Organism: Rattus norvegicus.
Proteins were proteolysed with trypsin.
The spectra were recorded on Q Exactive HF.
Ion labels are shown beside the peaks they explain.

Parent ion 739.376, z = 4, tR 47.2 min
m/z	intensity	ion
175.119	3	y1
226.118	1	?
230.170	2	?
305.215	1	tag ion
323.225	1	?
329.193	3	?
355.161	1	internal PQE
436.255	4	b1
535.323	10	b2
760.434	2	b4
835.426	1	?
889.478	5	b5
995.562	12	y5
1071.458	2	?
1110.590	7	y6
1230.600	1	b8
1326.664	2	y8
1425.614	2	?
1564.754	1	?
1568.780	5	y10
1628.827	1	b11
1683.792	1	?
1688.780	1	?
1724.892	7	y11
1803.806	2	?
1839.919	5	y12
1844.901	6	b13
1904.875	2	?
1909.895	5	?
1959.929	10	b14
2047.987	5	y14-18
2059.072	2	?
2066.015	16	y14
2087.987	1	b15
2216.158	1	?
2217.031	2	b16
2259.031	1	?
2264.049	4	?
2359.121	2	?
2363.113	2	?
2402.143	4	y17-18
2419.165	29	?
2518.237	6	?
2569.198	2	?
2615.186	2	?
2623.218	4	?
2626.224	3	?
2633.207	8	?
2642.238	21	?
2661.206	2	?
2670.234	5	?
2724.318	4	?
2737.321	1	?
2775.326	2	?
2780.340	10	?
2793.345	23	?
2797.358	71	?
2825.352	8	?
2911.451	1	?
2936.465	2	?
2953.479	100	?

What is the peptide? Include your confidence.
  [+304.2071]-MVPQEPEDRLETDDQEMK[+304.2071]R 99%

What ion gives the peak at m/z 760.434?
The ion b4 accounts for m/z 760.434: the first 4 residues (MVPQ), charge 1+.

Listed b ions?
b1, b2, b4, b5, b8, b11, b13, b14, b15 and b16.

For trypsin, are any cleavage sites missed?
2 in total, after R9 and K18.